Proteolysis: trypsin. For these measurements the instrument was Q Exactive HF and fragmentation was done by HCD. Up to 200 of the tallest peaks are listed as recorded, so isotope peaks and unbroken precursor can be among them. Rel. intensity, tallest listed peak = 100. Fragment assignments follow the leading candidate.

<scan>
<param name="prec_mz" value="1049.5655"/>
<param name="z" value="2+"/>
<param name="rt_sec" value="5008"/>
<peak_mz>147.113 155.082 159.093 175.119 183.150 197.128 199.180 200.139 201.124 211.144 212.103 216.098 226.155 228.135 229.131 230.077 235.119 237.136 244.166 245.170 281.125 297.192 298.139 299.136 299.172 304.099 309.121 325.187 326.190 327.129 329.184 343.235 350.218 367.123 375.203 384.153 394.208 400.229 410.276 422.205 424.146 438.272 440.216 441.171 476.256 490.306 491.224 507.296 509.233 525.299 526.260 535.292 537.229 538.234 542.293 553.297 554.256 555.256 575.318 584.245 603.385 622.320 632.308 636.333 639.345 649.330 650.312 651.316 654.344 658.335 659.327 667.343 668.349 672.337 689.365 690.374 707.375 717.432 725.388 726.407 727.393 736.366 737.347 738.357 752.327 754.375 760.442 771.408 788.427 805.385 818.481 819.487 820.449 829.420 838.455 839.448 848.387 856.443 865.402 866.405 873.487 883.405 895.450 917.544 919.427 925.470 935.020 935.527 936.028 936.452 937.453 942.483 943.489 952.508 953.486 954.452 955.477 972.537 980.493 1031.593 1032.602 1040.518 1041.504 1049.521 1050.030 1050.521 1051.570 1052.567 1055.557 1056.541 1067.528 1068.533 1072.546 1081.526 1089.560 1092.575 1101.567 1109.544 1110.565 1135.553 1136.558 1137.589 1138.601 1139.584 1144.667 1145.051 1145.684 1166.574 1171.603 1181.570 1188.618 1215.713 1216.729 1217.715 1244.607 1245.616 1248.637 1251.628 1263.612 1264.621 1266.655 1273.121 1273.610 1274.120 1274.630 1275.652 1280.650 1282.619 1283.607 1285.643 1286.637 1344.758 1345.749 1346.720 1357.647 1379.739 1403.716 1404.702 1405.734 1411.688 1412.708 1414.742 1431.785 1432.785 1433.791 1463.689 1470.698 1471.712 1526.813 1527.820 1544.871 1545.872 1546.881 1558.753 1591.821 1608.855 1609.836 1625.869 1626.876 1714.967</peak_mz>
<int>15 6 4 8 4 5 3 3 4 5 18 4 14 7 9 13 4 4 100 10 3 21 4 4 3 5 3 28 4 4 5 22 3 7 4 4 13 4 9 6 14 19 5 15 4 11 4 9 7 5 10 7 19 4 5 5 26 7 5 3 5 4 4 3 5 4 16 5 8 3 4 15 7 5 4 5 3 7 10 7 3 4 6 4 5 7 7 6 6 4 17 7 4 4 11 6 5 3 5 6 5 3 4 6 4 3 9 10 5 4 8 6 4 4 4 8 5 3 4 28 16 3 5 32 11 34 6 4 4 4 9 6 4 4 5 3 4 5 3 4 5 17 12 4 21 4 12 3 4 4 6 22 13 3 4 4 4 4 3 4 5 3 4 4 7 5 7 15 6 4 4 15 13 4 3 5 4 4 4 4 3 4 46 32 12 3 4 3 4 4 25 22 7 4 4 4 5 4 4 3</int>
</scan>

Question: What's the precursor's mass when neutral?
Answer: Result 2097.116 Da; calc: (m/z − 1.00728) × 2.

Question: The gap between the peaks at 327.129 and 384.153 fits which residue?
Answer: The separation is 57.024, consistent with glycine (G) at residue mass 57.021.

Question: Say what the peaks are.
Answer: 147.113: y1 +K, 244.166: y2 +P, 343.235: y3 +V, 490.306: y4 +F, 603.385: y5 +L, 717.432: y6 +N, 818.481: y7 +T, 917.544: y8 +V, 1031.593: y9 +N, 1144.667: y10 +I, 1215.713: y11 +A, 1344.758: y12 +E, 1431.785: y13 +S, 1544.871: y14 +L, 1714.967: y16 +GL, 935.020: y18++ +PG, 230.077: b2 +DN, 327.129: b3 +P, 384.153: b4 +G, 441.171: b5 +G, 554.256: b6 +L, 667.343: b7 +L, 754.375: b8 +S, 883.405: b9 +E, 954.452: b10 +A, 1067.528: b11 +I, 1181.570: b12 +N, 1280.650: b13 +V, 226.155: y2-H2O, 1414.742: y13-NH3, 309.121: b3-H2O, 367.123: b4-NH3, 424.146: b5-NH3, 537.229: b6-NH3, 649.330: b7-H2O, 650.312: b7-NH3, 736.366: b8-H2O, 737.347: b8-NH3, 865.402: b9-H2O, 936.452: b10-H2O, 1263.612: b13-NH3, 299.136: a3, 526.260: a6, 639.345: a7, 155.082: int PG, 197.128: int VP, 200.139: int IN-CO, 201.124: int LS, 212.103: int NP, 216.098: int TN, 228.135: int IN, 299.172: int AIN, 325.187: int PGGL, 329.184: int TNL, 375.203: int NLF, 438.272: int PGGLL, 525.299: int PGGLLS, 245.170: y2 isotope, 326.190: int PGGL isotope, 538.234: b6-NH3 isotope, 555.256: b6 isotope, 651.316: b7-NH3 isotope, 668.349: b7 isotope, 738.357: b8-NH3 isotope, 819.487: y7 isotope, 935.527: y18++ isotope, 936.028: y18++ 2nd isotope, 1032.602: y9 isotope, 1068.533: b11 isotope, 1264.621: b13-NH3 isotope, 1432.785: y13 isotope, 1433.791: y13 2nd isotope, 1545.872: y14 isotope, 1546.881: y14 2nd isotope

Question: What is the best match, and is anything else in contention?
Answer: DNPGGLLSEAINVTNLFVPK (99%)

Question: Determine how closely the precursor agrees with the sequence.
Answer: Error in ppm: +2.8 (calculated m/z 1049.5626).